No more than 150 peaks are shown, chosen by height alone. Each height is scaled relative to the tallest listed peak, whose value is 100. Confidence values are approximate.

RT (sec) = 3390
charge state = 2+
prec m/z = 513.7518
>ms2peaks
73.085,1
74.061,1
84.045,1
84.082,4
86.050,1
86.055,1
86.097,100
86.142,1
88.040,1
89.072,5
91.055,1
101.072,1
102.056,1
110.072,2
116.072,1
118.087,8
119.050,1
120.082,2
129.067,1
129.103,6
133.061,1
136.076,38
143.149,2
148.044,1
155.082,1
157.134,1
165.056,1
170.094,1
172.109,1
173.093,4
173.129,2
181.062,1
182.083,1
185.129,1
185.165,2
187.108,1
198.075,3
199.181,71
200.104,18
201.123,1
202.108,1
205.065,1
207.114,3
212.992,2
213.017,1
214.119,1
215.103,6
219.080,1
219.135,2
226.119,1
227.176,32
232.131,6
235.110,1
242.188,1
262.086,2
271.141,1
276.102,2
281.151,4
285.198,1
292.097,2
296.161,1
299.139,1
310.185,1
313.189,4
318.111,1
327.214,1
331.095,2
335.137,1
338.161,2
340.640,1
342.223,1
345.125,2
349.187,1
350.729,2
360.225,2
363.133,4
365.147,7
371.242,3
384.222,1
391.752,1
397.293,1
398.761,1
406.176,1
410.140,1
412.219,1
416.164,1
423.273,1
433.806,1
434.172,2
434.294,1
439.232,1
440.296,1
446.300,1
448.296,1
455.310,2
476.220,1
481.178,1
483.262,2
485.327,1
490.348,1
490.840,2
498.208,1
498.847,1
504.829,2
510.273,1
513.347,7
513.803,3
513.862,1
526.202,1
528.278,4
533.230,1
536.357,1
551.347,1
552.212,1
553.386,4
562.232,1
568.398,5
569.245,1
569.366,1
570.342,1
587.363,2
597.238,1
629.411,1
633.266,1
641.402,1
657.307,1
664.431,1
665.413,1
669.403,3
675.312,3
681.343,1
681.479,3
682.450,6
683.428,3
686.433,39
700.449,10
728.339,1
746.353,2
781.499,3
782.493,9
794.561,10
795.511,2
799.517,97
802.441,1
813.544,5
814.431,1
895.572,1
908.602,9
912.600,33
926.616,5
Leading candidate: AQIASGM(+15.99)AYV, 0.99
PTMs: oxidation on M7
Formula: C44H71N11O15S
Precursor mass error: +3.8 ppm
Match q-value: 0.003
Protein match: Proto-oncogene tyrosine-protein kinase Src (SRC, P12931)
Organism: Homo sapiens
Observed mass: 1025.489 Da
Residues the ladder does not order: A1-Q2, S5-G6
Marked peaks: 84.05 (imm. Q-17) | 86.10 (imm. L/I) | 101.07 (imm. Q) | 118.09 (y1) | 136.08 (imm. Y) | 172.11 (a2) | 200.10 (b2) | 276.10 (int(GM(+15.99)A)) | 281.15 (y2) | 292.10 (int(SGM(+15.99))) | 296.16 (b3-17) | 313.19 (b3) | 363.13 (int(ASGM(+15.99))) | 384.22 (b4) | 510.27 (b6-18) | 528.28 (b6) | 657.31 (b7-18) | 675.31 (b7) | 728.34 (b8-18) | 746.35 (b8)
Likely co-fragmented peptide: ILIGRIKNV (2+), giving 227.18 (b2) | 232.13 (y2) | 360.23 (y3) | 553.39 (b5) | 629.41 (y5) | 686.43 (y6) | 794.56 (b7) | 799.52 (y7) | 908.60 (b8) | 912.60 (y8)

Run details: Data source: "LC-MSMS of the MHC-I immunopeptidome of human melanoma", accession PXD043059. Sample from Homo sapiens. The peptides went into the measurement without being digested by a protease. Acquired on orbitrap.